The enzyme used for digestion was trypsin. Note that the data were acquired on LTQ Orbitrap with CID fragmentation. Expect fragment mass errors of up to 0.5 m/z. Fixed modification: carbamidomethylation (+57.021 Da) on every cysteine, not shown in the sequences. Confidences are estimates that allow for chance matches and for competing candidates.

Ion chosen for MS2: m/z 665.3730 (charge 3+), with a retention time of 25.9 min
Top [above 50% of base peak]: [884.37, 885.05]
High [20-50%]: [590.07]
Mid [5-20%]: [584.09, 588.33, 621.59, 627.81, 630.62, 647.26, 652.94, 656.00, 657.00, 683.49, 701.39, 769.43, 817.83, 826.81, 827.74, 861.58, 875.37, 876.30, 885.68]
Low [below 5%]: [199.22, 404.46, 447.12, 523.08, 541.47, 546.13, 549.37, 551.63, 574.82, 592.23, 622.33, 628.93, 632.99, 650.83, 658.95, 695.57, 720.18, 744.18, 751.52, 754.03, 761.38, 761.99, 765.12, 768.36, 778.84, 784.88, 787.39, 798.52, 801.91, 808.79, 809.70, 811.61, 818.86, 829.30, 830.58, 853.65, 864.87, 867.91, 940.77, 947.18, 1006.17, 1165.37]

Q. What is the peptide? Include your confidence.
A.
1. LIDS[+27.9949]GDHIASQKIGAIVTK (85%)

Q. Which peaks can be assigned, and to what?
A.
199.22 a2
584.09 y17-H2O+++
588.33 y6
590.07 y17+++
647.26 b12++
683.49 y13++ or y7-H2O
701.39 y7
769.43 y15++
811.61 y8-H2O
861.58 b8-H2O
875.37 y17-H2O++
876.30 y17-NH3++
884.37 y17++

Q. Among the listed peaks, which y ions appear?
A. y6, y7, y15 and y17.

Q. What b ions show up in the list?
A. b12.

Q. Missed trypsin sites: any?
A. Yes, 1; the enzyme did not cut after K12.

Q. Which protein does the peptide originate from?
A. Cystine ABC transporter, substrate binding protein (lp_3209, F9UTB5), residues 212 to 230.